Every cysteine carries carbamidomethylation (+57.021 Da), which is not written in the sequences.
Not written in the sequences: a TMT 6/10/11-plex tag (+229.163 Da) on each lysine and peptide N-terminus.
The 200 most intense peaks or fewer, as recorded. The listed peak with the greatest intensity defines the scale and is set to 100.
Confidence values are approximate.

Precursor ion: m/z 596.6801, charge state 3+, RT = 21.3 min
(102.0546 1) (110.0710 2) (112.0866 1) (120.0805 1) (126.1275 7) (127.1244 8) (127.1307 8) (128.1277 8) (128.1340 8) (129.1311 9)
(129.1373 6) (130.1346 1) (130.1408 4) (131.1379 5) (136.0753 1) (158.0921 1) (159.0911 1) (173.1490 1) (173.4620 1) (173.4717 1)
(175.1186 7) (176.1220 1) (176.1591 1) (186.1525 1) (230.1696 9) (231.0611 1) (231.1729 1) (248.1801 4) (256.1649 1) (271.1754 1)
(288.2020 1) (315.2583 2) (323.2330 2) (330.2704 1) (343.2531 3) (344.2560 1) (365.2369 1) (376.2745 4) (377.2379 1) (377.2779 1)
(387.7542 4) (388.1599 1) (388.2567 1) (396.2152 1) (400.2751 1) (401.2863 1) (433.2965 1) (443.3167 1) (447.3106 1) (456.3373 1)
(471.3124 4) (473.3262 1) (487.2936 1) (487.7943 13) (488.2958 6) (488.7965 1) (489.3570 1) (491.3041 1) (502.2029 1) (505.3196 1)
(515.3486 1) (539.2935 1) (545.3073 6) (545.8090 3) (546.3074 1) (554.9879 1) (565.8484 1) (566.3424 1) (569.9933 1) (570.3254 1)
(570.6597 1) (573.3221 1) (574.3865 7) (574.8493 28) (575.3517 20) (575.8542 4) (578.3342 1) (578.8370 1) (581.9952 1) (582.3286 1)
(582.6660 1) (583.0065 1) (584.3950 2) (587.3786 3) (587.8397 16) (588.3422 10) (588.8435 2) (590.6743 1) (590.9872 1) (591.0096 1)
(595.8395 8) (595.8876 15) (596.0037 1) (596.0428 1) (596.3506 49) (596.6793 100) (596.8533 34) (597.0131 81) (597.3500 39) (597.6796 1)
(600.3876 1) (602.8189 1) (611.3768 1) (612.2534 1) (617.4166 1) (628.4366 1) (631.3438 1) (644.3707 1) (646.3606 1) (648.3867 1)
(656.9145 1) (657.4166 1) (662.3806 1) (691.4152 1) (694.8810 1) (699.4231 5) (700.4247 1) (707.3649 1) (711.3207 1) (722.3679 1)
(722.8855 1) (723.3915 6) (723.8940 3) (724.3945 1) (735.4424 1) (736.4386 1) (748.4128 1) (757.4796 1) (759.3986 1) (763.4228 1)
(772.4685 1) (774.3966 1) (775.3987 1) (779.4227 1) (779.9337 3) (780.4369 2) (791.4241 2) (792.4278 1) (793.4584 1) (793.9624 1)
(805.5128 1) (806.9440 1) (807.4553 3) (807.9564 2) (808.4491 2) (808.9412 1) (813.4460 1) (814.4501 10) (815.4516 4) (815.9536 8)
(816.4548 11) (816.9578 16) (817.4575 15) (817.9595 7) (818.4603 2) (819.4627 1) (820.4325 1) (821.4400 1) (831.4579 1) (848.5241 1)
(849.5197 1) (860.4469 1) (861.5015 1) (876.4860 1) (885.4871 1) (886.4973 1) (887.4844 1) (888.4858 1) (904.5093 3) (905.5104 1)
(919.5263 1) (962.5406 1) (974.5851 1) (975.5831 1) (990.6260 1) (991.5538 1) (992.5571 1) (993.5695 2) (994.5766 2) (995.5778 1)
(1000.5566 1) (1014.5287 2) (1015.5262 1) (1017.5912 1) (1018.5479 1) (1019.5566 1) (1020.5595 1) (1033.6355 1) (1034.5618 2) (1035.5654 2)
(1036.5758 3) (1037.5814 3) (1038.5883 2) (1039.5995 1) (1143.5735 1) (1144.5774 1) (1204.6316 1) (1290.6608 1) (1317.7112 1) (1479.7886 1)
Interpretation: LGAIDDAEELKR (secure)
Modifications: only the fixed ones; Elemental formula: C72[13C]8H136N18[15N]2O25; Calculated monoisotopic mass: 1787.0195 Da; Error: -0.6 ppm; Bond coverage: 10 of 11; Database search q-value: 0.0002; Organism: Chaetomium thermophilum; Residues the ladder does not order: L10-K11
Peak identities: y1 = 175.12; y3^2+ = 323.23; y4^2+ = 387.75; y6 = 974.59; y6^2+ = 487.79; y7^2+ = 545.31; y8 = 1204.63; y8^2+ = 602.82; y9 = 1317.71; y10^2+ = 694.88; y11^2+ = 723.39; b1 = 343.25; b2 = 400.28; b3 = 471.31; b4 = 584.40; b5 = 699.42; b6 = 814.45; b7 = 885.49; b8 = 1014.53; b9 = 1143.57; b11^2+ = 807.46; y1-NH3 = 158.09; y2-NH3 = 515.35; y3-NH3 = 628.44; y4-NH3 = 757.48; a1 = 315.26; a3 = 443.32; precursor-H2O^3+ = 590.67; precursor^3+ = 596.68; int(ELK) = 600.39; imm(E) = 102.05; imm(R-NH3) = 112.09; cleaved tag = 230.17; reporter ion = 126.13; reporter ion = 127.12; reporter ion = 127.13; reporter ion = 128.13; reporter ion = 128.13; reporter ion = 129.13; reporter ion = 129.14; reporter ion = 130.13; reporter ion = 130.14; reporter ion = 131.14; y1 13C = 176.12; cleaved tag 13C = 231.17; b1 13C = 344.26; y4^2+ 13C = 388.26; y6^2+ 13C = 488.30; y6^2+ 13C2 = 488.80; y7^2+ 13C = 545.81; y7^2+ 13C2 = 546.31; precursor-H2O^3+ 13C = 591.01; precursor^3+ 13C = 597.01; precursor^3+ 13C2 = 597.35; precursor^3+ 13C3 = 597.68; b5 13C = 700.42; y11^2+ 13C = 723.89; y11^2+ 13C2 = 724.39; b11^2+ 13C = 807.96; b6 13C = 815.45; b7 13C = 886.50; y6 13C = 975.58; b8 13C = 1015.53; b9 13C = 1144.58

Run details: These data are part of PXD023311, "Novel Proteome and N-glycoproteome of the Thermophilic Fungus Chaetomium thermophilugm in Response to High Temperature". Taxonomy: Thermochaetoides thermophila. The protease here was trypsin. The measurements used Q Exactive Plus as the mass spectrometer and HCD for fragmentation.